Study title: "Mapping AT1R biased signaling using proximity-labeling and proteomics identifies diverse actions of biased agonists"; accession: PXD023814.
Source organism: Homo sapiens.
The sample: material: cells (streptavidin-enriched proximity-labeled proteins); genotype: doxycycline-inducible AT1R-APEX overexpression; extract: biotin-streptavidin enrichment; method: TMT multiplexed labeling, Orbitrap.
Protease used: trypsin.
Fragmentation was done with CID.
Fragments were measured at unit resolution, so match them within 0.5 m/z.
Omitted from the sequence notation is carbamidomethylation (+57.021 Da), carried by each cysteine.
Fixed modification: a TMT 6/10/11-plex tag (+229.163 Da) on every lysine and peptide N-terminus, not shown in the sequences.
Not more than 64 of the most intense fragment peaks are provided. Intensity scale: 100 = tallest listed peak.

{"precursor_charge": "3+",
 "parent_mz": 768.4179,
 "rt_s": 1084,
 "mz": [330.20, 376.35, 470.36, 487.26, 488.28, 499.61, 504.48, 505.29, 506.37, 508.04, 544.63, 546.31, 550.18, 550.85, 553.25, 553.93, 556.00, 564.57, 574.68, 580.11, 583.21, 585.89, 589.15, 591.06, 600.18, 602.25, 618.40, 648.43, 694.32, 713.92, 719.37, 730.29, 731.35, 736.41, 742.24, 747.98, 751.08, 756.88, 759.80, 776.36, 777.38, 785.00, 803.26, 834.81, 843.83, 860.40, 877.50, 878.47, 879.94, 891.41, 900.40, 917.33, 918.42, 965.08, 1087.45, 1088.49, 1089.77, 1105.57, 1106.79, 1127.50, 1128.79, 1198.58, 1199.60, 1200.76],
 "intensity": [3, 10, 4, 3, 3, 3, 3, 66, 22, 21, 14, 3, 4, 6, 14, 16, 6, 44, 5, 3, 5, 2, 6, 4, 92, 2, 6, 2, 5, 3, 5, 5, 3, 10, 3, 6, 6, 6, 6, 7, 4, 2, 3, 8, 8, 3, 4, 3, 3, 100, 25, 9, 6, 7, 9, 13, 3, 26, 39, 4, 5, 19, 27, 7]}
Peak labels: {"y1": 376.35, "y2": 505.29, "y3": 618.40, "y4": 719.37, "y5": 776.36, "y6": 877.50, "y8": 1105.57, "y8++": 553.25, "y13++": 751.08, "b6": 860.40, "b7": 917.33, "b9": 1127.50, "b9++": 564.57, "b10": 1198.58, "b10++": 600.18, "b11++": 648.43, "y2-H2O": 487.26, "y2-NH3": 488.28, "y8-NH3": 1088.49, "b16-H2O++": 891.41, "a3": 546.31, "b7-NH3 or b16++": 900.40, "y2 iso1": 506.37, "y5 iso1": 777.38, "b7 iso1": 918.42}
Peptide matches:
- SQETQGGPLAPMTGTIEK - firm, 99%
Theoretical neutral mass: 2302.2244 Da; Matched intensity: 64%; Bonds covered: 12 of 17; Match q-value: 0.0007; Measured neutral mass: 2302.232 Da; Termini: one end was not made by the enzyme; Order not fixed by the main ion series: S1-Q5, P8-L9